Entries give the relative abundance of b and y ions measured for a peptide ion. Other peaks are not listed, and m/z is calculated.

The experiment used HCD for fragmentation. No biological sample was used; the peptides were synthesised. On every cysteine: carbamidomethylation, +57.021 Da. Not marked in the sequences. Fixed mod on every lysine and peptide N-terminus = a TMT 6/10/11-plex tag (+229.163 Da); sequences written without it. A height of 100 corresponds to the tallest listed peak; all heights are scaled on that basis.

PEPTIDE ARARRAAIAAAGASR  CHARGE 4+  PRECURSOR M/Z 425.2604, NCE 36
[175.119, 52] y1
[229.158, 6] b2^2
[262.151, 9] y2
[280.854, 5] b5^3
[301.207, 5] b1
[304.533, 4] b6^3
[328.212, 14] b7^3
[333.188, 14] y3
[365.907, 11] b8^3
[389.586, 12] b9^3
[390.210, 100] y4
[394.225, 4] y9^2
[413.265, 21] b10^3
[436.944, 11] b11^3
[455.951, 14] b12^3
[456.296, 26] b6^2
[461.247, 76] y5
[479.630, 7] b13^3
[491.815, 6] b7^2
[508.641, 16] b14^3
[532.284, 44] y6
[548.357, 8] b8^2
[583.875, 11] b9^2
[603.321, 29] y7
[619.394, 11] b10^2
[683.423, 13] b12^2
[716.405, 5] y8
[787.442, 4] y9
[858.479, 2] y10

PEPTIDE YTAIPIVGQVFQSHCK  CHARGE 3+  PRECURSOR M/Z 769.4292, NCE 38
[337.186, 7] y3^2
[376.276, 22] y1
[380.702, 2] y4^2
[393.234, 8] b1
[494.281, 15] b2
[518.266, 3] y6^2
[536.306, 41] y2
[565.318, 61] b3
[673.365, 16] y3
[678.402, 100] b4
[760.397, 19] y4
[775.455, 6] b5
[888.539, 24] b6
[987.608, 4] b7
[1035.524, 12] y6
[1044.629, 4] b8
[1134.593, 3] y7
[1172.688, 2] b9
[1319.673, 3] y9
[1418.741, 1] y10
[1628.878, 1] y12

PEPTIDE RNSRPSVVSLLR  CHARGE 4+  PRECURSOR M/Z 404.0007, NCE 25
[175.119, 75] y1
[375.895, 25] b8^3
[404.905, 50] b9^3
[442.600, 25] b10^3
[488.319, 100] y4
[587.388, 25] y5
[606.854, 50] b9^2
[663.396, 50] b10^2

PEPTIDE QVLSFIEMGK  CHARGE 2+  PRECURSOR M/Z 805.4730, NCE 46
[358.229, 100] b1
[376.276, 10] y1
[433.297, 16] y2
[457.297, 43] b2
[564.338, 13] y3
[570.381, 22] b3
[657.413, 21] b4
[693.380, 7] y4
[804.482, 6] b5
[806.464, 3] y5
[917.566, 3] b6
[953.533, 2] y6
[1040.565, 2] y7
[1046.608, 2] b7